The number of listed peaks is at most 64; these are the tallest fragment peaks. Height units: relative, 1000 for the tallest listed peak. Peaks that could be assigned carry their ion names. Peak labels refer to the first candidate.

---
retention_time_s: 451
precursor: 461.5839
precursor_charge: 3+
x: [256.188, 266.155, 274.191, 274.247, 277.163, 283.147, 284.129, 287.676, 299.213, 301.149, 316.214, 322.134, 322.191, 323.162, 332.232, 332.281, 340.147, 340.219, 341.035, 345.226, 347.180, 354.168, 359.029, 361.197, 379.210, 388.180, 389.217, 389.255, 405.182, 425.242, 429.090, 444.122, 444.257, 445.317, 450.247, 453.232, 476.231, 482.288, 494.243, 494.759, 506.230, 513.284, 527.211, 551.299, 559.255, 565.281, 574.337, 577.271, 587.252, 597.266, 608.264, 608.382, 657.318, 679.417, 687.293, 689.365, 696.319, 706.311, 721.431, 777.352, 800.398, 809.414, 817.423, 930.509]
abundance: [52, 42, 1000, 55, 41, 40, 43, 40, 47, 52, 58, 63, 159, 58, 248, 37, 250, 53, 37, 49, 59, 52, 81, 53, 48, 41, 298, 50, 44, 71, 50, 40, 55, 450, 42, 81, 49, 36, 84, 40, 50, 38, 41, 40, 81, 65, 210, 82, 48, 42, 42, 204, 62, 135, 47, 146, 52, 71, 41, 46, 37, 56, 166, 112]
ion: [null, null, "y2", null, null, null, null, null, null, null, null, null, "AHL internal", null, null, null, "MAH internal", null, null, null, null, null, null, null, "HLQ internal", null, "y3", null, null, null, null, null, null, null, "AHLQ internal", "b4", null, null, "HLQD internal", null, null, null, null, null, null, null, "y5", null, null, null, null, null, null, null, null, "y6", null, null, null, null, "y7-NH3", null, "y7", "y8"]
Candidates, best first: {"IMAHLQDGKDVR": 0.99}
Modifications: none
Molecular formula: C58H99N19O18S
Theoretical neutral mass: 1381.7136 Da
Mass error: +11.7 ppm
Share of listed intensity explained: 43%
Cleavages seen: 6 of 11
From protein: Obg-like ATPase 1 (LOC123445184, A0A8I6XS73)
Residues: 240-251
Neutral mass: 1381.730 Da
Residues whose order the peaks leave open: I1-H4, G8-K9, V11-R12

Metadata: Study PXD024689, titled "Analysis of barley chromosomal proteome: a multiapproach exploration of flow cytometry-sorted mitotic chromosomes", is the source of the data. Sampled organism(s): Hordeum vulgare. Experimental condition: strain: Morex. The proteins had been digested by trypsin. The data come from maXis.